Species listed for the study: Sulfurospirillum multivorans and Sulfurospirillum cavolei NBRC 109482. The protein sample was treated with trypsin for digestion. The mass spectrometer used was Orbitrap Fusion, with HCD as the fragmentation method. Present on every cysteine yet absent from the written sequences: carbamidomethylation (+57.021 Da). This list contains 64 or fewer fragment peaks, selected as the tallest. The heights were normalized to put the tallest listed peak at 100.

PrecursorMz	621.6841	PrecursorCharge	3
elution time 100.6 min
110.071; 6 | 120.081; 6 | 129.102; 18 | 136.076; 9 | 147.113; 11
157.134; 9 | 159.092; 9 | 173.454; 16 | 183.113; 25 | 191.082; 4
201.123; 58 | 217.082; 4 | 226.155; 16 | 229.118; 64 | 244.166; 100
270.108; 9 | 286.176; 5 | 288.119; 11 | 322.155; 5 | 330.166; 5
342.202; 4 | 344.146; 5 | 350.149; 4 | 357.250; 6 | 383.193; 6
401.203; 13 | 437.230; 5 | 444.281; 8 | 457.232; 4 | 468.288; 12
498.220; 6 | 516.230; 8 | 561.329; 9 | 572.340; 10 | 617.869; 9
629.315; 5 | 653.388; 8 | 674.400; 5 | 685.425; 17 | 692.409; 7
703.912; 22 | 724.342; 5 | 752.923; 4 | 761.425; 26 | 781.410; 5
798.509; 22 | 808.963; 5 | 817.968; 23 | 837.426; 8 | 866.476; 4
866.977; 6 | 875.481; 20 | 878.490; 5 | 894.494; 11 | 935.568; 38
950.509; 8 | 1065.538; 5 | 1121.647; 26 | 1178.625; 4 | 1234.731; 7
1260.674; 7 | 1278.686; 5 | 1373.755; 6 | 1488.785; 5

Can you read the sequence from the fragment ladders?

Given a precursor m/z of 621.6841 and a charge of 3+, the neutral mass equals 1862.030 Da.

y series read C-terminus first; origin at water plus a proton (19.018):
y1 147.113: +128.095 = K
y2 244.166: +97.053 = P
y3 357.250: +113.084 = L/I
y4 444.281: +87.031 = S
y5 572.340: +128.059 = Q
y6 685.425: +113.085 = L/I
y7 798.509: +113.084 = L/I
y8 935.568: +137.059 = H
y9 1121.647: +186.079 = W
y10 1234.731: +113.084 = L/I
What is left from the last y ion to MH+: 628.31 = a gap, not read here

b ladder, read from the N-terminal end, beginning with a proton (1.007):
b2 229.118: +228.111 = maybe D + L/I, or E + V, or M + P; order not shown
b3 342.202: +113.084 = L/I
b4 457.232: +115.030 = D
b6 629.315: +172.083 = maybe A + T; order not shown
b ion 1065.538: +436.223 = a gap, not read here
b ion 1178.625: +113.087 = L/I

These steps get as far as {228.111}LD{172.083}LWHLLQSLPK, leaving the gaps open. Each L may be isoleucine.

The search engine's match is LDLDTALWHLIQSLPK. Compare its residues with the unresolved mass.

- LD: calculated 228.111, observed 228.111
- TA: calculated 172.085, observed 172.083
The whole peptide comes to 1862.030 Da, against 1862.030 measured.

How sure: 99%
Fragment assignments:
  110.071 immonium H
  129.102 y_1-H2O
  147.113 y_1
  159.092 immonium W
  201.123 a_2
  217.082 int(DT)
  226.155 y_2-H2O
  229.118 b_2
  244.166 y_2
  270.108 int(DTA-H2O)
  286.176 int(TAL)
  288.119 int(DTA)
  330.166 int(LDT)
  342.202 b_3
  344.146 int(DLD)
  357.250 y_3
  401.203 int(LDTA)
  437.230 int(LWH)
  444.281 y_4
  457.232 b_4
  468.288 y_8²⁺
  561.329 y_9²⁺
  572.340 y_5
  617.869 y_10²⁺
  629.315 b_6
  653.388 y_11²⁺
  685.425 y_6
  703.912 y_12²⁺
  761.425 y_13²⁺
  798.509 y_7
  808.963 y_14-H2O²⁺
  817.968 y_14²⁺
  866.476 y_15-H2O²⁺
  866.977 y_15-H2O²⁺ M+1
  875.481 y_15²⁺
  935.568 y_8
  1065.538 b_9
  1121.647 y_9
  1178.625 b_10
  1234.731 y_10
  1488.785 b_13-H2O